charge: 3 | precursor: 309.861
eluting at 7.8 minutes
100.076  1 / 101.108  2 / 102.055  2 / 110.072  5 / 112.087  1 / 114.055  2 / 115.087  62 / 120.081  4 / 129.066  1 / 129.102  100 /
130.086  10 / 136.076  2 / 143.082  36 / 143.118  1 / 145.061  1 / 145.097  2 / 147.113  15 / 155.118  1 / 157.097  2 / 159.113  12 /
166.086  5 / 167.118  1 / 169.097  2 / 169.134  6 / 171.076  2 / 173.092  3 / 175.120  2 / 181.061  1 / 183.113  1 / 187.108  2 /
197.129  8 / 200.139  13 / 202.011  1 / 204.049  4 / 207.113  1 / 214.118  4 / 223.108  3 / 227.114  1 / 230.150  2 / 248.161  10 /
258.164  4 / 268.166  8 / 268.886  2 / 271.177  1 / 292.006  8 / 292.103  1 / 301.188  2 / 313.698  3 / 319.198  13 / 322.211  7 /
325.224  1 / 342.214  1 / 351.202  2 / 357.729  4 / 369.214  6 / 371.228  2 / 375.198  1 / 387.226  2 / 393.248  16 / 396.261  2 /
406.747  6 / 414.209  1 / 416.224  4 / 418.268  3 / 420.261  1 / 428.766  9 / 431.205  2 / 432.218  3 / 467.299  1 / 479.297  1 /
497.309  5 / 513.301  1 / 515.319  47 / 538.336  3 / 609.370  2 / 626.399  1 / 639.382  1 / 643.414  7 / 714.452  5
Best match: AAAAKPVATK
Confidence: almost certain
Modified residues: none
Formula: C41H74N12O12
Calculated monoisotopic mass: 926.5549 Da
Bond coverage: 9 of 9
Protein match: Collagen alpha-3(VI) chain (COL6A3, P12111)
Residues: 2957-2966
Order taken from the database: none
Peaks accounted for:
101.11 imm K
115.09 a(2)
129.10 y(1)-18
130.09 y(1)-17
143.08 b(2)
145.10 internal AT-28
147.11 y(1)
169.13 internal PV-28
173.09 internal AT
197.13 internal PV
200.14 internal AK
214.12 b(3)
230.15 y(2)-18
248.16 y(2)
258.16 y(5)(2+)
268.17 internal PVA
271.18 internal AAK
301.19 y(3)-18
313.70 y(6)-17(2+)
319.20 y(3)
322.21 y(6)(2+)
325.22 internal KPV
342.21 internal AAAK
357.73 y(7)(2+)
369.21 internal PVAT
393.25 y(8)(2+)
396.26 internal AKPV
418.27 y(4)
428.77 y(9)(2+)
497.31 y(5)-18
515.32 y(5)
609.37 b(7)
643.41 y(6)
714.45 y(7)

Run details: The specimen is from Homo sapiens. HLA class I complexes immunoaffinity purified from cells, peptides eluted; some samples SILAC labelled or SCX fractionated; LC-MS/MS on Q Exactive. Sample details: material: cells; extract: HLA class I bound peptides (immunoprecipitation); method: Q Exactive. Peptides were fragmented with HCD.